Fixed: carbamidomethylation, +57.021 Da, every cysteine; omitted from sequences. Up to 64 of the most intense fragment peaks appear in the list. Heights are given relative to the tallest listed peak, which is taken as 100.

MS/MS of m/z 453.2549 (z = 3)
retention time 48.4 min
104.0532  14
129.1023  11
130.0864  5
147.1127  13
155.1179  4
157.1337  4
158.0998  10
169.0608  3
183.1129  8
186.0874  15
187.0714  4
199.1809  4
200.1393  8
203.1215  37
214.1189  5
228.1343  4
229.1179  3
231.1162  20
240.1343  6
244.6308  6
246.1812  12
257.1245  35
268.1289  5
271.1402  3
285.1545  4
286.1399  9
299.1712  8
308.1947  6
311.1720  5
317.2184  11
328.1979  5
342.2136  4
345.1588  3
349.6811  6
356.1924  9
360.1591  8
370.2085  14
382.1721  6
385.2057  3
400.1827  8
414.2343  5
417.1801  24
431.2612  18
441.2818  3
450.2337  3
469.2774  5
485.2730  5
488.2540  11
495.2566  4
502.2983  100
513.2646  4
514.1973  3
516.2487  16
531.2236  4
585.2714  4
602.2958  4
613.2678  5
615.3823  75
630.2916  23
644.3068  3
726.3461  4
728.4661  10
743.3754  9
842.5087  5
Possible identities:
- MVEGVNILANAVK: firm
Formula: C59H104N16O18S
Calculated mass: 1356.7435 Da
Explained intensity: 85%
Bonds covered: 11 of 12
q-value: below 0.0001
Neutral mass: 1356.743 Da
Stretches of unproven order: M1-V2
Peak labels: Imm-M (104.05), y1-H2O (129.10), y1-NH3 (130.09), y1 (147.11), int. EG-H2O (169.06), int. AN (186.09), int. EG (187.07), int. NI-CO (200.14), a2 (203.12), int. VN (214.12), int. NI (228.13), int. VE (229.12), b2 (231.12), y2 (246.18), int. ANA (257.12), int. VEG-H2O (268.13), int. GVN (271.14), int. NAV (285.15), int. VEG (286.14), int. LAN (299.17), y6 2+ (308.19), y3 (317.22), int. ANAV (356.19), b3 (360.16), int. LANA (370.21), int. VEGV (385.21), int. EGVN (400.18), y4-NH3 (414.23), b4 (417.18), y4 (431.26), y5-NH3 (485.27), a5 (488.25), y5 (502.30), b5 (516.25), a6 (602.30), b6-NH3 (613.27), y6 (615.38), b6 (630.29), b7-NH3 (726.35), y7 (728.47), b7 (743.38), y8 (842.51)

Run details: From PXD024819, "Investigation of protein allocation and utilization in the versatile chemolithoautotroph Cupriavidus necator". Sample species: Cupriavidus necator H16. Sample conditions: strain: H16 (DSM 428); genome: GCA_000009285.2; material: whole cells; setting: chemostat steady state; medium: minimal medium, ammonium limitation (fructose carbon source); dilution rate: 0.20 per hour. The peptides come from proteins digested with trypsin. The spectra come from Q Exactive HF, and fragmentation was by HCD.